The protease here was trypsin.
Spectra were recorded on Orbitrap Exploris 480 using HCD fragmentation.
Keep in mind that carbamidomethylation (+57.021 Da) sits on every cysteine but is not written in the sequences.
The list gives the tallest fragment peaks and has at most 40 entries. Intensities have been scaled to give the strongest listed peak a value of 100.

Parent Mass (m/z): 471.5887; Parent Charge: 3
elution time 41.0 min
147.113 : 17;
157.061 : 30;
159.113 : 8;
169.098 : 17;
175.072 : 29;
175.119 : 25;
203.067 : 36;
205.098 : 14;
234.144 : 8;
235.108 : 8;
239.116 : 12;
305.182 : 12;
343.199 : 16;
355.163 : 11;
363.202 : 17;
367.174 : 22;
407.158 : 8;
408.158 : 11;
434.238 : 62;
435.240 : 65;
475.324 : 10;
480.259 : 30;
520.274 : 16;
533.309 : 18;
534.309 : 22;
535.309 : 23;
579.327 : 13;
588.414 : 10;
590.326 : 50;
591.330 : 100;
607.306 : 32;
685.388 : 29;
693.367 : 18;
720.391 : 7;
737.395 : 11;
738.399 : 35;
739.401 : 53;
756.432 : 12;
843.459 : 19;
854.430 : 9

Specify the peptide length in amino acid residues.
It contains 14 residues.

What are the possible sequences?
THGAIVNISSQASK - high

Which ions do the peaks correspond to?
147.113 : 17 y1;
157.061 : 30 ?;
159.113 : 8 ?;
169.098 : 17 ?;
175.072 : 29 ?;
175.119 : 25 ?;
203.067 : 36 ?;
205.098 : 14 ?;
234.144 : 8 y2;
235.108 : 8 ?;
239.116 : 12 b2;
305.182 : 12 y3;
343.199 : 16 ?;
355.163 : 11 ?;
363.202 : 17 ?;
367.174 : 22 b4;
407.158 : 8 ?;
408.158 : 11 ?;
434.238 : 62 ?;
435.240 : 65 ?;
475.324 : 10 ?;
480.259 : 30 b5;
520.274 : 16 y5;
533.309 : 18 ?;
534.309 : 22 ?;
535.309 : 23 ?;
579.327 : 13 b6;
588.414 : 10 ?;
590.326 : 50 ?;
591.330 : 100 ?;
607.306 : 32 y6;
685.388 : 29 ?;
693.367 : 18 b7;
720.391 : 7 y7;
737.395 : 11 ?;
738.399 : 35 ?;
739.401 : 53 ?;
756.432 : 12 ?;
843.459 : 19 ?;
854.430 : 9 ?
Looks chimeric with: SDFGVASTR, charge 2, m/z 470.23; its peaks: y1 175.119, b2 203.067, y3 363.202, b4 407.158, y4 434.238, y5 533.309, y6 590.326, y7 737.395